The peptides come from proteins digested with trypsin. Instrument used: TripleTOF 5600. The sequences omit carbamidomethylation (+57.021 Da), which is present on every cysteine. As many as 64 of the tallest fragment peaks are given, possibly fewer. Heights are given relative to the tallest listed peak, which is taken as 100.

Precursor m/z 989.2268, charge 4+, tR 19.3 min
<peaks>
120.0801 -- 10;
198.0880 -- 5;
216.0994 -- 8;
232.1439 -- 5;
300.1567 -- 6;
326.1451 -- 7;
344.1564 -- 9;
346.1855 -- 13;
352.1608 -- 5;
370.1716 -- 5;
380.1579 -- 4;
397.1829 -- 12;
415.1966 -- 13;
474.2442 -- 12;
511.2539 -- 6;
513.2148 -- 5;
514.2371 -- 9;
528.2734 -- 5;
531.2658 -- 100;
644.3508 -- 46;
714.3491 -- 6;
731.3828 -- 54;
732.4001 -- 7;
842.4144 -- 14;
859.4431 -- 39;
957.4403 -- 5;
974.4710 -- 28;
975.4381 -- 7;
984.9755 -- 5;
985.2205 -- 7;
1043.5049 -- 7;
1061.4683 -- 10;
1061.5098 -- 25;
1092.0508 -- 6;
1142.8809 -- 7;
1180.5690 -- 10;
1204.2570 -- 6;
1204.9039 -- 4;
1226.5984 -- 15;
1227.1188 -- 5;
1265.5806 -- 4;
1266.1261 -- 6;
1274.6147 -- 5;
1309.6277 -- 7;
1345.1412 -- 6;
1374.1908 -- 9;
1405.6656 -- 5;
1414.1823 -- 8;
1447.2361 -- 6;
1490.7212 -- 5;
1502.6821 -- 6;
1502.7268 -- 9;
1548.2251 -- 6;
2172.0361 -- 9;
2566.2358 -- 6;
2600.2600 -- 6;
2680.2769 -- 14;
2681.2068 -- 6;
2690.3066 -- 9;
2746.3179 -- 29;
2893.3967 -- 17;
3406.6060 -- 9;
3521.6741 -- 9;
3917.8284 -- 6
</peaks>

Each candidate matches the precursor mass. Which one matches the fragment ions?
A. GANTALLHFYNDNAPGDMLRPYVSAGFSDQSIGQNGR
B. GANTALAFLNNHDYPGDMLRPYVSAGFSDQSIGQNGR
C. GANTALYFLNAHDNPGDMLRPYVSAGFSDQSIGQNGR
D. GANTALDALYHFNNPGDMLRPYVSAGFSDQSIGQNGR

Select D (GANTALDALYHFNNPGDMLRPYVSAGFSDQSIGQNGR). In terms of matched b and y ions, the counts are 27 for A, 27 for B, 29 for C and 32 for D.

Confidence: very strong
Interpreted peaks: F immonium 120.0801, internal-NT-H2O 198.0880, internal-NT 216.0994, y2 232.1439, internal-ALD 300.1567, b4-H2O 326.1451, b4 344.1564, y3 346.1855, b5-H2O 397.1829, b5 415.1966, y4 474.2442, b6-NH3 511.2539, y5-NH3 514.2371, b6 528.2734, y5 531.2658, y6 644.3508, b8 714.3491, y7 731.3828, y8-NH3 842.4144, y8 859.4431, y9-NH3 957.4403, y9 974.4710, parent-NH3⁴⁺ 984.9755, parent-NH3⁴⁺+i 985.2205, y10-H2O 1043.5049, y10 1061.5098, y20²⁺ 1092.0508, y31³⁺ 1142.8809, y32³⁺ 1180.5690, y33³⁺ 1204.2570, y23²⁺ 1226.5984, y12 1265.5806, b23²⁺ 1266.1261, b12 1274.6147, b24²⁺ 1309.6277, b25²⁺ 1345.1412, y14-H2O 1405.6656, y26²⁺ 1414.1823, b28²⁺ 1490.7212, b14 1502.6821, b29²⁺ 1548.2251, b20 2172.0361, y24 2566.2358, b24-H2O 2600.2600, y25 2680.2769, b26 2746.3179, b27 2893.3967, b32-NH3 3406.6060, y32-H2O 3521.6741